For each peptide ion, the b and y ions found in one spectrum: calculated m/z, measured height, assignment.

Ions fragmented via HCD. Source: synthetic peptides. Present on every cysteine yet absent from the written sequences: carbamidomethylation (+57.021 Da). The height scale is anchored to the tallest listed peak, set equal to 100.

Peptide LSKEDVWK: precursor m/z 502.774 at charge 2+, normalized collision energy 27
147.1128 26 y1
201.1234 18 b2
329.2183 2 b3
333.1921 16 y2
402.7162 60 y6^2
429.7214 2 b7^2
432.2605 16 y3
446.2322 100 y7^2
458.2609 5 b4
547.2875 10 y4
573.2878 16 b5
672.3563 13 b6
676.3301 40 y5
804.4250 42 y6
858.4356 12 b7
891.4570 51 y7

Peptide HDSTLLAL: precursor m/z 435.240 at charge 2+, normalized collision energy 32
132.1019 82 y1
203.1390 49 y2
253.0931 40 b2
340.1252 9 b3
441.1729 30 b4
530.3548 3 y5
554.2569 100 b5
667.3409 50 b6
738.3781 10 b7

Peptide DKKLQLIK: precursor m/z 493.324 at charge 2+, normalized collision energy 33
147.1128 88 y1
244.1292 24 b2
260.1969 25 y2
363.7291 5 b6^2
371.7629 8 y6^2
372.2242 7 b3
373.2809 11 y3
420.2711 4 b7^2
435.8104 100 y7^2
501.3395 13 y4
613.3668 7 b5
614.4236 48 y5
726.4509 19 b6
742.5186 64 y6
839.5349 13 b7

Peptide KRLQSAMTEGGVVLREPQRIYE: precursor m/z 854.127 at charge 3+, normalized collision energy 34
148.0604 12 y1
285.2033 12 b2
311.1237 25 y2
580.3090 25 y4
629.8323 12 b12^2
679.3665 12 b13^2
758.4175 50 y13^2
805.4203 100 y6
815.4556 12 b7
878.4803 25 b16^2
934.4629 12 y7
1018.0175 12 y18^2
1045.5459 12 b9
1138.5889 38 y20^2
1159.5889 12 b11

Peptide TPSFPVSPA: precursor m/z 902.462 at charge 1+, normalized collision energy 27
187.1077 14 y2
199.1077 5 b2
274.1397 31 y3
286.1397 5 b3
433.2082 35 b4
470.2609 100 y5
530.2609 8 b5
617.3293 15 y6
629.3293 32 b6
704.3614 2 y7
716.3614 49 b7
801.4141 4 y8
813.4141 2 b8

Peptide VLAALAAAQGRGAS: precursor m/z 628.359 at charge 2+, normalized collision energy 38
213.1598 70 b2
284.1969 62 b3
355.2340 29 b4
359.1855 2 y8^2
390.2096 2 y4
447.2310 17 y5
468.3181 4 b5
539.3552 3 b6
575.2896 17 y6
646.3267 43 y7
717.3638 69 y8
788.4009 100 y9
901.4850 43 y10
972.5221 30 y11
1043.5592 52 y12
1156.6433 4 y13

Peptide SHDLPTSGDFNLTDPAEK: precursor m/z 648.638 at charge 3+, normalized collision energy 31
147.1128 8 y1
225.0982 17 b2
276.1554 9 y2
340.1252 31 b3
347.1925 4 y3
444.2453 100 y4
453.2092 49 b4
455.6987 4 b9^2
550.2620 3 b5
559.2722 22 y5
586.2543 4 b11^2
651.3097 11 b6
660.3199 57 y6
738.3417 3 b7
773.4039 38 y7
795.3632 8 b8
887.4469 24 y8
910.3901 39 b9
1057.4585 12 b10
1171.5015 11 b11

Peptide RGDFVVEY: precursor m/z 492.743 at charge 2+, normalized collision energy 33
182.0812 79 y1
288.1505 1 b5^2
311.1237 4 y2
329.1568 19 b3
476.2252 35 b4
575.2936 100 b5
674.3621 76 b6
803.4046 55 b7

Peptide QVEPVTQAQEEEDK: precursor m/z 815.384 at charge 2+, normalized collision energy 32
147.1128 5 y1
228.1343 32 b2
262.1397 12 y2
357.1768 27 b3
391.1823 8 y3
520.2249 11 y4
539.2384 3 y9^2
637.2990 33 y11^2
649.2675 14 y5
701.8203 2 y12^2
777.3261 14 y6
848.3632 40 y7
976.4218 20 y8
1077.4695 66 y9
1176.5378 11 y10
1273.5907 100 y11
1402.6333 23 y12